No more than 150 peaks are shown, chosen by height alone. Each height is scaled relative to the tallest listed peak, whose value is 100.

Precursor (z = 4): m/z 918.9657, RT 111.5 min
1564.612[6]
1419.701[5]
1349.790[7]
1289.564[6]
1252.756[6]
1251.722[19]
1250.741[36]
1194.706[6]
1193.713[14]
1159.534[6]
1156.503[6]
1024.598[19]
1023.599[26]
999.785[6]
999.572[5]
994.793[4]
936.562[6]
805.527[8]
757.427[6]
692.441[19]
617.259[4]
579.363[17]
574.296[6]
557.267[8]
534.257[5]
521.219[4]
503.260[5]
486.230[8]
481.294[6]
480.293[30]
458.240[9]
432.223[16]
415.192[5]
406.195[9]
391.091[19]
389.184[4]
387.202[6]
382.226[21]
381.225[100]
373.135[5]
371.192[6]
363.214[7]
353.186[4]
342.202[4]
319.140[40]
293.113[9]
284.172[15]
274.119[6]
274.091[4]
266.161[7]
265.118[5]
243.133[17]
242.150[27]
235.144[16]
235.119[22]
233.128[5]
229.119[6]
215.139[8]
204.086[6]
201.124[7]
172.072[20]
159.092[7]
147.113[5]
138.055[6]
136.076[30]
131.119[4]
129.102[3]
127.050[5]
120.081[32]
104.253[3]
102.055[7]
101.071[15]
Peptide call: GNFLAANDQ[+0.9840]ELDC[+57.0215]DILQLEYVGGISMLIVVPHK (confidence 0.35); alternatively GNFLAAN[+0.9840]DQELDC[+57.0215]DILQLEYVGGISMLIVVPHK (confidence 0.30); alternatively GNFLAANDQELDC[+57.0215]DILQLEYVGGISMLIVVPHK at M+1 (confidence 0.30)
Protein: Heparin cofactor 2 (SERPIND1, P05546); Residues: 330-362; Taxon: Homo sapiens; Neutral mass: 3671.834 Da
Ion assignments, assuming the first:
imm. Q: 101.071
imm. E: 102.055
imm. F: 120.081
y1-H2O: 129.102
imm. Y: 136.076
y1: 147.113
b2: 172.072
internal IS: 201.124
internal EL-CO: 215.139
internal LD: 229.119
internal PH: 235.119
internal LQ: 242.150
internal EL: 243.133
internal EY-CO: 265.118
y2-H2O: 266.161
y2: 284.172
internal EY: 293.113
b3: 319.140
internal DIL: 342.202
y3-H2O: 363.214
internal QLE: 371.192
y3: 381.225
y3 iso1: 382.226
internal GISM: 389.184
internal DC[+57.0215]D: 391.091
internal LEY: 406.195
b4-NH3: 415.192
b4: 432.223
y4: 480.293
y4 iso1: 481.294
b5-NH3: 486.230
b5: 503.260
internal QLEY: 534.257
b6-NH3: 557.267
b6: 574.296
y5: 579.363
y6: 692.441
y7: 805.527
y8: 936.562
y9: 1023.599
y9 iso1: 1024.598
y11: 1193.713
y11 iso1: 1194.706
y12: 1250.741
b12: 1289.564
y13: 1349.790
b14: 1564.612

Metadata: The sample originates from Homo sapiens. Sample conditions: material: cerebrospinal fluid; method: label-free nanoLC-MS/MS, Q Exactive DDA Top12. Precursors were fragmented using HCD.